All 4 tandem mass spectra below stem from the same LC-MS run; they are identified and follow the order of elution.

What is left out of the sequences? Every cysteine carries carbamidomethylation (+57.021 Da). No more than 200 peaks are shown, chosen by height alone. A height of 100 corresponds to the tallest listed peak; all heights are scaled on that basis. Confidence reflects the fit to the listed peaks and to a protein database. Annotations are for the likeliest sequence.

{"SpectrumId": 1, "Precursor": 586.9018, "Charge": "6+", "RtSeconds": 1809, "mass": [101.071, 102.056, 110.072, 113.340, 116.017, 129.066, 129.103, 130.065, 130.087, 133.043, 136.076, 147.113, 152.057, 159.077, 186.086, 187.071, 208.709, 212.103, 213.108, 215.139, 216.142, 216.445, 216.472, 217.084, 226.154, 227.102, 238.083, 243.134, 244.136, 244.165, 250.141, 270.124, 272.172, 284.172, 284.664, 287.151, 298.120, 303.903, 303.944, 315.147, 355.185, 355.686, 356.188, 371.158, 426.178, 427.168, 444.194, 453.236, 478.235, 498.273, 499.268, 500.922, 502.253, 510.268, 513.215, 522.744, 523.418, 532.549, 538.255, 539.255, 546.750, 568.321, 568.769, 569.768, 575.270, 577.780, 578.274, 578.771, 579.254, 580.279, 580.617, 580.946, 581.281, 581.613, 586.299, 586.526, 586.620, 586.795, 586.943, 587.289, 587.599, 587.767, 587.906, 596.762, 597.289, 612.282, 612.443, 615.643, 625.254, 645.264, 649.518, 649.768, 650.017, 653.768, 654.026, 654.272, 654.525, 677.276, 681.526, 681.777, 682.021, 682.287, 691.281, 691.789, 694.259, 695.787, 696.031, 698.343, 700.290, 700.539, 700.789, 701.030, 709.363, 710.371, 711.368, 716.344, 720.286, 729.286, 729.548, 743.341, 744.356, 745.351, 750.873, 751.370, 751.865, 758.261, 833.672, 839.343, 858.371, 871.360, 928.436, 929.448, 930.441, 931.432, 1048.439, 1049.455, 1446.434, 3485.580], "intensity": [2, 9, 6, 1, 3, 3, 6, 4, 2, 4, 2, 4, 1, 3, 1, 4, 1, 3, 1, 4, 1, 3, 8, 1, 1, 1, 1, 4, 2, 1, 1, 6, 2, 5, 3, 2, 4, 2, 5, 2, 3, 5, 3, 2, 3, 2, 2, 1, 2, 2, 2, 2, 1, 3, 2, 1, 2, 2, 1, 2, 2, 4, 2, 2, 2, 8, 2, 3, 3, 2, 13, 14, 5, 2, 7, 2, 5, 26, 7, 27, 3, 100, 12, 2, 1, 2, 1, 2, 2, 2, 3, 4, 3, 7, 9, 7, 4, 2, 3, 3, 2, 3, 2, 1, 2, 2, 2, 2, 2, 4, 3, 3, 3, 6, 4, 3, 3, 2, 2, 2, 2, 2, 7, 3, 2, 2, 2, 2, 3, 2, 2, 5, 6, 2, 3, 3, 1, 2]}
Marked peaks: 147.11: y1 +K | 284.17: y2 +H | 510.27: y4 +PE | 698.34: y6 +TS | 858.37: y7 +C | 546.75: y9++ +PH | 716.34: y12++ +PKN | 871.36: y22+++ | 315.15: b2 +QW | 444.19: b3 +E | 129.10: y1-H2O | 130.09: y1-NH3 | 580.28: y5-NH3 | 298.12: b2-NH3 | 426.18: b3-H2O | 758.26: b6-H2O | 101.07: a1 | 287.15: a2 | 102.06: imm(E) | 110.07: imm(H) | 133.04: imm(C(cam))
Candidate sequences:
#1 QWECDGENDCHDHSDEAPKNPHCTSPEHK [90%]
Precursor error: +2.4 ppm
Explained intensity: 12%
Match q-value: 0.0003
Taxon: Mus musculus
Neutral mass: 3515.367 Da

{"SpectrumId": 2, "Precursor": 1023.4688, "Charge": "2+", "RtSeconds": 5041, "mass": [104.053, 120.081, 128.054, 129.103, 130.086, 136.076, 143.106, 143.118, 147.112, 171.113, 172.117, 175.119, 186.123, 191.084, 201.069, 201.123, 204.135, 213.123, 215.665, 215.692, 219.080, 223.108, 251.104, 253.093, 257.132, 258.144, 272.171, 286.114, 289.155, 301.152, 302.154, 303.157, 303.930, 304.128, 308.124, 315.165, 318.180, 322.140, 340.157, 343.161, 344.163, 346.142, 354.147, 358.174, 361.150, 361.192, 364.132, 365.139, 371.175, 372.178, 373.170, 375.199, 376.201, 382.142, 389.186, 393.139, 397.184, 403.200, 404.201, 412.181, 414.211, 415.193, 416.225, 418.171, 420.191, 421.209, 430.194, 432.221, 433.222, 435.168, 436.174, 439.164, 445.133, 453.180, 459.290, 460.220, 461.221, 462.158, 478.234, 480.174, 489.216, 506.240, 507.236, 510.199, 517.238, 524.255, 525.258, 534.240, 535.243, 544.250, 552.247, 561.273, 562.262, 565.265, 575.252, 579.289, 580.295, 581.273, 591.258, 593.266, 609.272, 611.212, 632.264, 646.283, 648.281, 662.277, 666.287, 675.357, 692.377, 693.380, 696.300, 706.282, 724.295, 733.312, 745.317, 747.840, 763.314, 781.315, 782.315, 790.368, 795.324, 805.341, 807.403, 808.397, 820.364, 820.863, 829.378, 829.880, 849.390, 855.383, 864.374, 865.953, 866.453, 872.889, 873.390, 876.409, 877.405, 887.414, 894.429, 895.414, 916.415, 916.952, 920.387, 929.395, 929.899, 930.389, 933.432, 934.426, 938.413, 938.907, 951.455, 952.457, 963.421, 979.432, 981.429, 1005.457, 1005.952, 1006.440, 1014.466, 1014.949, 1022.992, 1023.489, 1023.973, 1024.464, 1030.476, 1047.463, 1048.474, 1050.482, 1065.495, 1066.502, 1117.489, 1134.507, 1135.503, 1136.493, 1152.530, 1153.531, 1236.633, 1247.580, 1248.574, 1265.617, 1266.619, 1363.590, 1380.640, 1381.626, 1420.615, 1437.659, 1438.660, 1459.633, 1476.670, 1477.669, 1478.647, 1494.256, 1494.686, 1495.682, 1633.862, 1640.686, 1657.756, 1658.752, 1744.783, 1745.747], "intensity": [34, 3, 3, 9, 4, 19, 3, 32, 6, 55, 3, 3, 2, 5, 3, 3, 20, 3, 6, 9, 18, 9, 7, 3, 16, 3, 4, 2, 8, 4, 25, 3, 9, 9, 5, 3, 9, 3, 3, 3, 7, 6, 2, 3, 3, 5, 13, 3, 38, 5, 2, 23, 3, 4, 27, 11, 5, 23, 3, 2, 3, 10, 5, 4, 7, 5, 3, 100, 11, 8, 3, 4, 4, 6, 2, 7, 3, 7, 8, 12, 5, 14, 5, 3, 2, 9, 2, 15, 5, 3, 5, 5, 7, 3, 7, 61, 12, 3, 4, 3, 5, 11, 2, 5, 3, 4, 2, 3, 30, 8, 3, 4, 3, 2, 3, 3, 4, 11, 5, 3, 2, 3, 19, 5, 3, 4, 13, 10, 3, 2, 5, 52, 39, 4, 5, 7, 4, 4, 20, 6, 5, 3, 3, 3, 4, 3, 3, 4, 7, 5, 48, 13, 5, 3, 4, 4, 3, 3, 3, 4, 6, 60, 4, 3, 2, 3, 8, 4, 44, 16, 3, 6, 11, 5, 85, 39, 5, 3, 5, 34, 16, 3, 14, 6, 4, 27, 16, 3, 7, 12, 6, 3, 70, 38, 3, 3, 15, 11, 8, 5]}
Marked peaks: 147.11: y1 +K | 204.14: y2 +G | 318.18: y3 +N | 375.20: y4 +G | 432.22: y5 +G | 579.29: y6 +F | 692.38: y7 +L | 807.40: y8 +D | 894.43: y9 +S | 951.46: y10 +G | 1065.50: y11 +N | 1152.53: y12 +S | 1265.62: y13 +L | 1380.64: y14 +D | 1437.66: y15 +G | 1494.69: y16 +G | 747.84: y16++ | 1657.76: y17 +Y | 829.38: y17++ | 1744.78: y18 +S | 872.89: y18++ | 938.41: y19++ +M | 171.11: b2 +AV | 302.15: b3 +M | 389.19: b4 +S | 552.25: b5 +Y | 609.27: b6 +G | 666.29: b7 +G | 781.32: b8 +D | 981.43: b10 +LS | 129.10: y1-H2O | 130.09: y1-NH3 | 186.12: y2-H2O | 301.15: y3-NH3 | 358.17: y4-NH3 | 415.19: y5-NH3 | 562.26: y6-NH3 | 790.37: y8-NH3 | 934.43: y10-NH3 | 1048.47: y11-NH3 | 1135.50: y12-NH3 | 1476.67: y16-H2O | 1477.67: y16-NH3 | 820.86: y17-NH3++ | 864.37: y18-NH3++ | 929.90: y19-NH3++ | 979.43: y20-NH3++ | 371.18: b4-H2O | 534.24: b5-H2O | 591.26: b6-H2O | 648.28: b7-H2O | 763.31: b8-H2O | 963.42: b10-H2O | 143.12: a2 | 361.19: a4 | 524.26: a5 | 581.27: a6 | 1014.47: precursor-H2O++ | 1014.95: precursor-NH3++ | 191.08: int(MS-CO) | 201.07: int(MS-H2O) | 201.12: int(LS) | 219.08: int(MS) | 223.11: int(SY-CO) | 251.10: int(SY) | 286.11: int(GGNG) | 308.12: int(SYG) | 315.17: int(LSN) | 343.16: int(GGDL) | 364.13: int(MSY-H2O) | 373.17: int(GDLS) | 382.14: int(MSY) | 393.14: int(YGGD) | 430.19: int(DLSN) | 439.16: int(MSYG) | 104.05: imm(M) | 120.08: imm(F) | 136.08: imm(Y) | 172.12: b2 iso1 | 303.16: b3 iso1 | 365.14: int(MSY-H2O) iso1 | 372.18: b4-H2O iso1 | 376.20: y4 iso1 | 433.22: y5 iso1 | 525.26: a5 iso1 | 535.24: b5-H2O iso1 | 580.30: y6 iso1 | 693.38: y7 iso1 | 782.32: b8 iso1 | 829.88: y17++ iso1 | 873.39: y18++ iso1 | 938.91: y19++ iso1 | 952.46: y10 iso1 | 1066.50: y11 iso1 | 1153.53: y12 iso1 | 1266.62: y13 iso1 | 1438.66: y15 iso1 | 1495.68: y16 iso1 | 1658.75: y17 iso1
Candidate sequences:
#1 AVMSYGGDLSNGSDLFGGNGK [99%]
Precursor error: +3.4 ppm
Explained intensity: 70%
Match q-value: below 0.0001
Taxon: Mus musculus
Neutral mass: 2044.923 Da

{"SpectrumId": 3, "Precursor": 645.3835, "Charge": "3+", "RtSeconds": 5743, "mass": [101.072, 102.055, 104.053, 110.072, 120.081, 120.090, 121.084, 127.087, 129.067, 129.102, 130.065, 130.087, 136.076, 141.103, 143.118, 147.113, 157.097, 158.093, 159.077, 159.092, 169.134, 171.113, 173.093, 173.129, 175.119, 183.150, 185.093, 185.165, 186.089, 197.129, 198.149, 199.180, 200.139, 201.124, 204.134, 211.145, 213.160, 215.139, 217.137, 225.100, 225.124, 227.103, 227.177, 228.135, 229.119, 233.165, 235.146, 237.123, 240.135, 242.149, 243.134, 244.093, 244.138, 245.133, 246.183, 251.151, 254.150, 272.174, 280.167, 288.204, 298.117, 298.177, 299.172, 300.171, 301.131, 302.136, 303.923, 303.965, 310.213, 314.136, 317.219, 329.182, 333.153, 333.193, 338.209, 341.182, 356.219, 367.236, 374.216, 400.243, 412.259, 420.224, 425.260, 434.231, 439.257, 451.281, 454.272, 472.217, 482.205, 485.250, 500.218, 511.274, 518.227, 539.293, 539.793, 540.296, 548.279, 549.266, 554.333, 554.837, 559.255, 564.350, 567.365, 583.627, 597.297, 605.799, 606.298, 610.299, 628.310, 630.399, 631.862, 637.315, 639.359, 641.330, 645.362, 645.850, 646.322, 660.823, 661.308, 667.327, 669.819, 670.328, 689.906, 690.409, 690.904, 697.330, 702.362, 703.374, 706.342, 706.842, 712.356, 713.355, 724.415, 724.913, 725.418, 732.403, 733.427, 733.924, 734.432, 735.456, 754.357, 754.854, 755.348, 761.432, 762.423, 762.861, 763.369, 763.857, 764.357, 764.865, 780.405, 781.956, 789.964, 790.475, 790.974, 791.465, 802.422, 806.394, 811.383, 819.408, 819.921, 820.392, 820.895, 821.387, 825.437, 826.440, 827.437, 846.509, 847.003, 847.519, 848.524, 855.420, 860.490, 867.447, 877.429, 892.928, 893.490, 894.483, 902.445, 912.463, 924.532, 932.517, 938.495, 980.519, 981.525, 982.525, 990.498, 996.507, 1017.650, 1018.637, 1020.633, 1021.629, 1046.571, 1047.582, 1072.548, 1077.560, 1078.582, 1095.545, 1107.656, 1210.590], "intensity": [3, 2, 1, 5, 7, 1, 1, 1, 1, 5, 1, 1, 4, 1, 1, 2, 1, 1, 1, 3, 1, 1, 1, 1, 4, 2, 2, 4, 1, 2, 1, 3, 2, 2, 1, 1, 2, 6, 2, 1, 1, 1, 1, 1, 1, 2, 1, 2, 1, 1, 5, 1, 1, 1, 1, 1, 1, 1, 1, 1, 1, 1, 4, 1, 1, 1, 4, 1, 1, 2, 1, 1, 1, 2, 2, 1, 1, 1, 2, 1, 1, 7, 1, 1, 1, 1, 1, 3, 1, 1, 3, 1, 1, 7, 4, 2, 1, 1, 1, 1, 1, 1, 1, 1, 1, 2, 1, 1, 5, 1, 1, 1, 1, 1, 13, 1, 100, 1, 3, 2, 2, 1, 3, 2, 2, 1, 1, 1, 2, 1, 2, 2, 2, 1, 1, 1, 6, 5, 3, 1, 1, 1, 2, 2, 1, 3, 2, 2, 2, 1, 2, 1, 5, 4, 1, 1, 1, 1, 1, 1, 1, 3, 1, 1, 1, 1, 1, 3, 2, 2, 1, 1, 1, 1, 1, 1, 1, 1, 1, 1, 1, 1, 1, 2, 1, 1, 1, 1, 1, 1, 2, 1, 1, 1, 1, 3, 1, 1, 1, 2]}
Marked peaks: 147.11: y1 +K | 204.13: y2 +G | 317.22: y3 +L | 454.27: y4 +H | 567.37: y5 +L | 1020.63: y9 | 1107.66: y10 +S | 554.33: y10++ | 689.91: y13++ +GTL | 733.43: y14++ +S | 789.96: y15++ +L | 846.51: y16++ +I | 243.13: b2 +EL | 356.22: b3 +I | 129.10: y1-H2O | 130.09: y1-NH3 | 724.42: y14-H2O++ | 225.12: b2-H2O | 338.21: b3-H2O | 102.06: a1 | 215.14: a2 | 280.17: int(LSP-H2O) | 298.18: int(LSP) | 110.07: imm(H) | 244.14: b2 iso1 | 554.84: y10++ iso1 | 690.41: y13++ iso1 | 690.90: y13++ iso2 | 724.91: y14-H2O++ iso1 | 725.42: y14-H2O++ iso2 | 733.92: y14++ iso1 | 734.43: y14++ iso2 | 847.00: y16++ iso1 | 1021.63: y9 iso1
Candidate sequences:
#1 ELILSGTLSPIKDLHLGK [99%]
Precursor error: +2.0 ppm
Explained intensity: 18%
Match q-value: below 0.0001
Taxon: Mus musculus
Neutral mass: 1933.129 Da

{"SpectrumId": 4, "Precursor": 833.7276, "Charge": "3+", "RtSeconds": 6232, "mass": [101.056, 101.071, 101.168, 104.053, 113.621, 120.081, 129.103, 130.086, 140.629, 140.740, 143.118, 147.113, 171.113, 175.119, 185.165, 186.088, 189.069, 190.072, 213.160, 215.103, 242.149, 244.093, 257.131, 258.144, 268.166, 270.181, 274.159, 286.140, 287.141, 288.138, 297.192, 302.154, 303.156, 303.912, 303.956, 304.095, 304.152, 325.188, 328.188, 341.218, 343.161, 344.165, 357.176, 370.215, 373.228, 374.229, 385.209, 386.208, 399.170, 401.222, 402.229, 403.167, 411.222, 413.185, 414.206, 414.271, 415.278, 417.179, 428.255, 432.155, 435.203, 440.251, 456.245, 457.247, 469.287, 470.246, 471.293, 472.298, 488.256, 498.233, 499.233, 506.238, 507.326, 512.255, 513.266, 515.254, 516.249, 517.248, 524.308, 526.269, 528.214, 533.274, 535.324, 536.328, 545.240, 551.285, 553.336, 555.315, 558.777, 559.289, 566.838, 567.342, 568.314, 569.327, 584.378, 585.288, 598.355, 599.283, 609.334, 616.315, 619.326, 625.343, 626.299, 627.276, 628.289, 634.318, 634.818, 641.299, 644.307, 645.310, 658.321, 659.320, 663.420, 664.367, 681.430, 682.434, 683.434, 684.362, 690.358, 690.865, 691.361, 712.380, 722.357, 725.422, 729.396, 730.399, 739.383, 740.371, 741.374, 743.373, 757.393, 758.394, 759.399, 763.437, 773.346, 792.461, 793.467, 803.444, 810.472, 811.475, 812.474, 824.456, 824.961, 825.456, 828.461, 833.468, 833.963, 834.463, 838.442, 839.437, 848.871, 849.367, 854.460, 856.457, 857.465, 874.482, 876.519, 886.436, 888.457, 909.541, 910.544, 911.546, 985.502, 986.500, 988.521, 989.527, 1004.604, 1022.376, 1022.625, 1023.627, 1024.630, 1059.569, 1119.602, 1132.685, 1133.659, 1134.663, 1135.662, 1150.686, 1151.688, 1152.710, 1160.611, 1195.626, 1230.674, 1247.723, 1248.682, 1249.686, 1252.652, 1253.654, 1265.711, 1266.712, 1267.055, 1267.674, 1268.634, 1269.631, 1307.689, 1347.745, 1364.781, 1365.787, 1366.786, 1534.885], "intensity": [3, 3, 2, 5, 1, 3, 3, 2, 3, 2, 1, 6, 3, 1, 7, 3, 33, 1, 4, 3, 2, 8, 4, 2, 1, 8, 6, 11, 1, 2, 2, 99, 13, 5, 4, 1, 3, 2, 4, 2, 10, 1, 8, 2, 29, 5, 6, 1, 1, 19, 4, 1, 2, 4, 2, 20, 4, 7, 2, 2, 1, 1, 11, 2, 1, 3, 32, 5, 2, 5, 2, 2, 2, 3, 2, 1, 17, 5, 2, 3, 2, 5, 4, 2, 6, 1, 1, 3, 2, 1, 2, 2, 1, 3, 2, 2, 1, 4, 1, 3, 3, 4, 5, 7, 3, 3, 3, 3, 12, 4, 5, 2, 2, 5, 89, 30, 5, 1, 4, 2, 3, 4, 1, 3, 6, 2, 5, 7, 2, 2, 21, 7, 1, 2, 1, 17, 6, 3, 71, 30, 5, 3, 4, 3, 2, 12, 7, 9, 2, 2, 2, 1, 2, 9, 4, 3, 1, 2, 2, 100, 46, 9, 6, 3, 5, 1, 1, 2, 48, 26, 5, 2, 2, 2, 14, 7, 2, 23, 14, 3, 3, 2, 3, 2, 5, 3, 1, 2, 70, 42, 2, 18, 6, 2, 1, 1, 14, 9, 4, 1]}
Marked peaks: 175.12: y1 +R | 435.20: y3 +ME | 506.24: y4 +A | 619.33: y5 +L | 690.36: y6 +A | 803.44: y7 +L | 874.48: y8 +A | 988.52: y9 +N | 1059.57: y10 +A | 1160.61: y11 +T | 1307.69: y12 +F | 848.87: b15++ | 101.07: imm(Q) | 104.05: imm(M) | 120.08: imm(F) | 691.36: y6 iso1 | 849.37: b15++ iso1 | 989.53: y9 iso1
Candidate sequences:
#1 EGMTKDECLQFTANALALAMER [90%]
Precursor error: +0.2 ppm
Explained intensity: 3%
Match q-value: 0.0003
Taxon: Mus musculus
Neutral mass: 2498.161 Da
Probably mixed in: MGLVDQLVEPLGPGIK (2+), giving 147.11: y1 | 189.07: b2 | 302.15: b3 | 401.22: b4 | 414.27: y4 | 471.29: y5 | 516.25: b5 | 584.38: y6 | 644.31: b6 | 681.43: y7 | 757.39: b7 | 810.47: y8 | 856.46: b8 | 909.54: y9 | 985.50: b9 | 1022.63: y10 | 1150.69: y11 | 1265.71: y12 | 1364.78: y13 | 1534.89: y15

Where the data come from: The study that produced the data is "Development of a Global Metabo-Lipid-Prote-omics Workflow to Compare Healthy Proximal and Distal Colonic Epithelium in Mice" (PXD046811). Organism(s): Mus musculus. The sample: genotype: wild type; health: healthy. Enzyme: trypsin. Spectra from Q Exactive HF-X, fragmentation method HCD.